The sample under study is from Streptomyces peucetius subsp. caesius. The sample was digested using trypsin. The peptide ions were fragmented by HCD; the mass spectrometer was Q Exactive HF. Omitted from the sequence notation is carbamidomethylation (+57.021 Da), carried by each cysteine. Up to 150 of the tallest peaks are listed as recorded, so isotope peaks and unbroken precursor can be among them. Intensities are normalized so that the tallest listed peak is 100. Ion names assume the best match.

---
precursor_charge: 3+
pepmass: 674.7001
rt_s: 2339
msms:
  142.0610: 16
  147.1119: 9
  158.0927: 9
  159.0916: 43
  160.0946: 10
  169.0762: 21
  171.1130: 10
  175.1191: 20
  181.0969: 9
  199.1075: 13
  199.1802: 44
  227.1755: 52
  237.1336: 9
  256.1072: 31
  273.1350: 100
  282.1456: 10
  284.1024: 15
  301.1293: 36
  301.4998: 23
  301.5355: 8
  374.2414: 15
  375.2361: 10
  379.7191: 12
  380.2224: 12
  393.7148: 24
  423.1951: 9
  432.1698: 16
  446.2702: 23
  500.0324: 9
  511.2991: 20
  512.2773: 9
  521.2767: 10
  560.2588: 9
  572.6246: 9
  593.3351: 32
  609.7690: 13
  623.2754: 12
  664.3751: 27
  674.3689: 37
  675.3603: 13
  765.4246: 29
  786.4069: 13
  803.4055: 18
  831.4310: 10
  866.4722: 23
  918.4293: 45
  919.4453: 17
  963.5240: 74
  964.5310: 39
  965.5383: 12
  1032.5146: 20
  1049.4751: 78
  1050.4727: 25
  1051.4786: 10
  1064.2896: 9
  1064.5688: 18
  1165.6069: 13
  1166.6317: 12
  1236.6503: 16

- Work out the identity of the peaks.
  175.12 -> y1 +R; 375.24 -> y3 +LS; 446.27 -> y4 +A; 593.34 -> y5 +F; 664.38 -> y6 +A; 765.42 -> y7 +T; 866.47 -> y8 +T; 963.52 -> y9 +P; 1064.57 -> y10 +T; 1165.61 -> y11 +T; 1236.65 -> y12 +A; 227.18 -> b2 +IL; 393.71 -> b7++; 158.09 -> y1-NH3; 521.28 -> b10-H2O++; 199.18 -> a2; 423.20 -> internal-VHDA; 964.53 -> y9 M+1; 965.54 -> y9 M+2

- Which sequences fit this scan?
  ILVHDAHATTPTTAFALSR
Assignment confidence: secure, 99%

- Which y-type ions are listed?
  y1, y3, y4, y5, y6, y7, y8, y9, y10, y11 and y12.

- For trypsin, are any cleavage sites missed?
  No.

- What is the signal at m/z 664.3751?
  The peak at m/z 664.3751 is y6: the last 6 residues (AFALSR), charge 1+.